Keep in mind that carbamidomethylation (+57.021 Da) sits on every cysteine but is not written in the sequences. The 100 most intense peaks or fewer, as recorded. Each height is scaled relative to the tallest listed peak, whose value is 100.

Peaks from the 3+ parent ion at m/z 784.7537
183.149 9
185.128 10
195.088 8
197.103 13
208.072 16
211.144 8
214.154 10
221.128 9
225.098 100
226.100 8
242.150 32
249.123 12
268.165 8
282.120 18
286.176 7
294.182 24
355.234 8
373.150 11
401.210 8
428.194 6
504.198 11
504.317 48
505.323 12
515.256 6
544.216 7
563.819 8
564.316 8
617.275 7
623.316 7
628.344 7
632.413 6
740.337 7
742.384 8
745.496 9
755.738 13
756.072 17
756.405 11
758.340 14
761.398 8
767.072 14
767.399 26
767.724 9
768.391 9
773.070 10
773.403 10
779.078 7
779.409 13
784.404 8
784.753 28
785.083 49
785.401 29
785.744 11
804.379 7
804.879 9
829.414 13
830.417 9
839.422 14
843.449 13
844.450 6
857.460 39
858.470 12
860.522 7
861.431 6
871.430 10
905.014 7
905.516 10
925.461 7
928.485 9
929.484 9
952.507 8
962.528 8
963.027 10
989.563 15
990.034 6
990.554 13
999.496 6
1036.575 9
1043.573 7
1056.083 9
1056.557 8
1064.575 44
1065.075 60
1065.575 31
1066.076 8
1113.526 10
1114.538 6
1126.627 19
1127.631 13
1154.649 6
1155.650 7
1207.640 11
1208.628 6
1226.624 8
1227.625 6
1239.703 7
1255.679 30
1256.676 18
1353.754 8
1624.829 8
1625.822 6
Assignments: 197.10 [a2], 225.10 [b2], 226.10 [b2 iso1], 282.12 [b3], 294.18 [y2], 355.23 [int LLQ], 504.32 [y4], 505.32 [y4 iso1], 544.22 [b5], 563.82 [y9^2], 564.32 [y9^2 iso1], 632.41 [y5], 740.34 [b7-H2O], 745.50 [y6], 755.74 [y19^3], 756.07 [y19^3 iso1], 756.41 [y19^3 iso2], 758.34 [b7], 784.75 [parent^3], 785.08 [parent^3 iso1], 804.38 [b14^2], 804.88 [b14^2 iso1], 860.52 [y7], 871.43 [b8], 905.01 [y15^2], 905.52 [y15^2 iso1], 962.53 [y16^2], 963.03 [y16^2 iso1], 989.56 [y8], 999.50 [b9], 1064.58 [y18^2], 1065.08 [y18^2 iso1], 1065.58 [y18^2 iso2], 1066.08 [y18^2 iso3], 1113.53 [b10], 1114.54 [b10 iso1], 1126.63 [y9], 1127.63 [y9 iso1], 1226.62 [b11], 1227.63 [b11 iso1], 1239.70 [y10], 1353.75 [y11]
Rank 1: SHGFDTLLQNLHEDLKPLFK (90%)
Mods: none; Formula: C108H166N28O31; Explained intensity: 53%; Bonds covered: 16 of 19; Source protein: Tumor necrosis factor alpha-induced protein 2 (TNFAIP2, Q03169); Location: 459-478; Observed mass: 2351.239 Da

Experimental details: The specimen is from Homo sapiens. The sample: run type: fraction series; strain: MHCC97H; material: cells; health: hepatocellular carcinoma; method: Q Exactive, data-dependent LC-MS/MS; fraction: fraction 18. Acquired with HCD fragmentation.